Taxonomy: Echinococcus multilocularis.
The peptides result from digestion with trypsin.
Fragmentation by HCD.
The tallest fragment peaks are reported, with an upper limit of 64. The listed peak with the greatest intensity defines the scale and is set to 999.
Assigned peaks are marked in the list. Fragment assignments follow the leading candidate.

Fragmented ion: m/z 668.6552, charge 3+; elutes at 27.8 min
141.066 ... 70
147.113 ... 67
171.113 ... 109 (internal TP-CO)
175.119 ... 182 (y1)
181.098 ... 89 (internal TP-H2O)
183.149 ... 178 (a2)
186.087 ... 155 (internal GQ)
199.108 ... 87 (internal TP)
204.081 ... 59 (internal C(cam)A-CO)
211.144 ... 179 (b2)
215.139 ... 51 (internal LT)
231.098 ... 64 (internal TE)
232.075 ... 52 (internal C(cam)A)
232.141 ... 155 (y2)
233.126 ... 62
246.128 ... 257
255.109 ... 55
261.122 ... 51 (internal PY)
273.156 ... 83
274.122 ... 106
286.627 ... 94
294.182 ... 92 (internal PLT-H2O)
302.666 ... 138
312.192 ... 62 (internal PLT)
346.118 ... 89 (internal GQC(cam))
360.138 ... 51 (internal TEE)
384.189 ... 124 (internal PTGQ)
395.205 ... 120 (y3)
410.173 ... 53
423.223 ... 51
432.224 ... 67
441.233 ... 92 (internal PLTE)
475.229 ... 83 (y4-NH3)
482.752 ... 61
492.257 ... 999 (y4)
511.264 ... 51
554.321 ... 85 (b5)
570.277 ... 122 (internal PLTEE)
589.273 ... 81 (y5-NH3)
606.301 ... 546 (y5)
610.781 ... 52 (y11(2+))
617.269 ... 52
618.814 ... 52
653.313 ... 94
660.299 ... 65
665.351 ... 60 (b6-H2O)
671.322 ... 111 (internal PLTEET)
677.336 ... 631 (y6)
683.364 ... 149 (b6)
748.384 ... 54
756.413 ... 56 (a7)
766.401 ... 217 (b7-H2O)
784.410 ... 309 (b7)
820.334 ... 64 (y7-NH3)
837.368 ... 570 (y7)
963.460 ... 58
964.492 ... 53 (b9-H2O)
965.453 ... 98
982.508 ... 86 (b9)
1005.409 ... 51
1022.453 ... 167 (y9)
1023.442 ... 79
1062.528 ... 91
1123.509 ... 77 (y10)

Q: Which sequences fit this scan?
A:
#1 LPLTEETPTGQC(cam)ANPYGR	near certain

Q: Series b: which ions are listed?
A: b2, b5, b6, b7 and b9.